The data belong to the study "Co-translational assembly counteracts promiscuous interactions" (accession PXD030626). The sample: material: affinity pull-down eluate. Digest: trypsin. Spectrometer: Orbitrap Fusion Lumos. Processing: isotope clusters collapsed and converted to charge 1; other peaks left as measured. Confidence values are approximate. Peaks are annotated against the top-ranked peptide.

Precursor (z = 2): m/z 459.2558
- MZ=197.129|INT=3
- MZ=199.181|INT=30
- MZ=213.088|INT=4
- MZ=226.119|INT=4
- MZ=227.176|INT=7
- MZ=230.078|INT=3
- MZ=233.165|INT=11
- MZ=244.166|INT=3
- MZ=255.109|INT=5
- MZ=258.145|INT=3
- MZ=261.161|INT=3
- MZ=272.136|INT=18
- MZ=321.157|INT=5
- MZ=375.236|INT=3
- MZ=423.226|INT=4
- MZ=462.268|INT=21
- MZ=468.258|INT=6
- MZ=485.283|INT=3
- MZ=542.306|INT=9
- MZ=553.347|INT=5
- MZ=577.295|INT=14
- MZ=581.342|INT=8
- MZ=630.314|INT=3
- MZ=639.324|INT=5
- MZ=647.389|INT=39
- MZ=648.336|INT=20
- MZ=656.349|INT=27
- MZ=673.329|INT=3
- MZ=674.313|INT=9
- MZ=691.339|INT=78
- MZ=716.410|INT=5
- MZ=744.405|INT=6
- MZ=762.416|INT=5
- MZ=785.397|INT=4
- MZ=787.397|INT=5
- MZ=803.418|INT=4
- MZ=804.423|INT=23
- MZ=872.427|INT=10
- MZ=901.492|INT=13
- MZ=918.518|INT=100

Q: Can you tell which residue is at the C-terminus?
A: It is arginine (R).

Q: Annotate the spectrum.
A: y3 +LSR at 375.24 | y4 +S at 462.27 | y5 +D at 577.30 | y6 +N at 691.34 | y7 +L at 804.42 | b2 +LL at 227.18 | y6-18 at 673.33 | y6-17 at 674.31 | y7-17 at 787.40 | a2 at 199.18 | int. ND at 230.08

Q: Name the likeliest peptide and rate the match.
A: LLNDSLSR
Probability correct: 99%

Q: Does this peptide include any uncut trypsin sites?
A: The peptide contains none.

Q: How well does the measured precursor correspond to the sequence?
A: m/z calculated: 459.2562. Resulting error: -0.8 ppm.

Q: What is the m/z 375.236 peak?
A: It is y3 at m/z 375.236: the last 3 residues (LSR), charge 1+.

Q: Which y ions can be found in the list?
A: y3, y4, y5, y6 and y7.